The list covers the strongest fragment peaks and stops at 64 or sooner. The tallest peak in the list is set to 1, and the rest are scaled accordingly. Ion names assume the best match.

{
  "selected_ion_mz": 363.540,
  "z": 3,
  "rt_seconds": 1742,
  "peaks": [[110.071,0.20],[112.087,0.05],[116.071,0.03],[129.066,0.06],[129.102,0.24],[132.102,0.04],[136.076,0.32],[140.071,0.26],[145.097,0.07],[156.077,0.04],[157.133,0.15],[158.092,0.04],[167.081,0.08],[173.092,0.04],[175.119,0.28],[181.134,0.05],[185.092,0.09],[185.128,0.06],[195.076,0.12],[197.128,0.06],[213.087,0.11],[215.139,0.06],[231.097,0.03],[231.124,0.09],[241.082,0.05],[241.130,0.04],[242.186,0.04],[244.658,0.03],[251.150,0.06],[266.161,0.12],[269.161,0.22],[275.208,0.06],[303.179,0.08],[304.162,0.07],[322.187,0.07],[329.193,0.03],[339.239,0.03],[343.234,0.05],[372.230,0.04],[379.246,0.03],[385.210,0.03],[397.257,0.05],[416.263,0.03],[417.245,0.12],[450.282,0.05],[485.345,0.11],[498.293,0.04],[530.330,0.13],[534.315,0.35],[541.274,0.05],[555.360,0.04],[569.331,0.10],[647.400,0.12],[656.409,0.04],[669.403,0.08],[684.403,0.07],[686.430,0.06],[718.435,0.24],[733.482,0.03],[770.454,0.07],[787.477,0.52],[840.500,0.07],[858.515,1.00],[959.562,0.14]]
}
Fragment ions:
m/z 112.087: imm R-NH3
m/z 158.092: y1-NH3+
m/z 175.119: y1+
m/z 213.087: b2-H2O+
m/z 231.097: b2+
m/z 304.162: y2+
m/z 329.193: ATR internal
m/z 417.245: y3+
m/z 530.330: y4+
m/z 541.274: b5-H2O+
m/z 669.403: y5-NH3+
m/z 686.430: y5+
m/z 770.454: y6-NH3+
m/z 787.477: y6+
m/z 840.500: y7-H2O+
m/z 858.515: y7+
m/z 959.562: y8+
Top hit: ETATRILER
Estimated confidence: 0.99
Formula: C45H81N15O16
Theoretical neutral mass: 1087.5986 Da
Bond coverage: 8 of 8
From protein: Microtubule-actin cross-linking factor 1, isoforms 1/2/3/4/5 (MACF1, Q9UPN3)
Precursor neutral mass: 1087.598 Da

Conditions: Origin (species): Homo sapiens. Was there a digestion step? No, the peptides were measured without protease treatment. The measurements were made on orbitrap.